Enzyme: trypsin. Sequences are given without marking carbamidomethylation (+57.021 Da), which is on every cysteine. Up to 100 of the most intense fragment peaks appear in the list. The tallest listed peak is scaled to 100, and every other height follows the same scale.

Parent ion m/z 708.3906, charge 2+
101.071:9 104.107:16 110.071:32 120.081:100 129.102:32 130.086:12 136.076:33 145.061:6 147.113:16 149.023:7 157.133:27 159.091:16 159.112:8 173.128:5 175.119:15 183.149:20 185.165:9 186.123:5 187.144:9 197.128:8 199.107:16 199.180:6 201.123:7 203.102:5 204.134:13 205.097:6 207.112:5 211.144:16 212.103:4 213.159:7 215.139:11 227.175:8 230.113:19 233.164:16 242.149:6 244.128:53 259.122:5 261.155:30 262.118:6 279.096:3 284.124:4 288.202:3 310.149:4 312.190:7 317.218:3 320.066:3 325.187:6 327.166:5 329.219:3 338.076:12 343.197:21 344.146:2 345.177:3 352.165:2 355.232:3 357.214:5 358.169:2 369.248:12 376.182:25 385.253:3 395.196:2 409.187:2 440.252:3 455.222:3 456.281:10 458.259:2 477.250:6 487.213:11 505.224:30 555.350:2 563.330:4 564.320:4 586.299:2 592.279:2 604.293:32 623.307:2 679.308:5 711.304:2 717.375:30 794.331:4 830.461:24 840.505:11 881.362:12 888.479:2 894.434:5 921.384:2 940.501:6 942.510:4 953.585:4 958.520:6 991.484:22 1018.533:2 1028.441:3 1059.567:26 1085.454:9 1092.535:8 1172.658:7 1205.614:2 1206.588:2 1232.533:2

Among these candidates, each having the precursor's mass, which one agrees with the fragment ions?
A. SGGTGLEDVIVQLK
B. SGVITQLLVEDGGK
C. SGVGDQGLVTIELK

Candidate B, SGVITQLLVEDGGK. Ion matches (b and y): 2 for A, 15 for B and 4 for C.

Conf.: firm
Annotated peaks:
101.071 imm Q
129.102 y1-H2O
130.086 y1-NH3
145.061 b2
147.113 y1
186.123 y2-H2O
204.134 y2
244.128 b3
261.155 y3
325.187 internal ITQ-H2O
329.219 a4
343.197 internal ITQ
344.146 internal VED
355.232 internal QLL
357.214 b4
358.169 y4-H2O
376.182 y4
440.252 b5-H2O
456.281 internal ITQL
458.259 b5
487.213 y5-H2O
505.224 y5
604.293 y6
717.375 y7
830.461 y8
940.501 y9-H2O
958.520 y9
1059.567 y10
1172.658 y11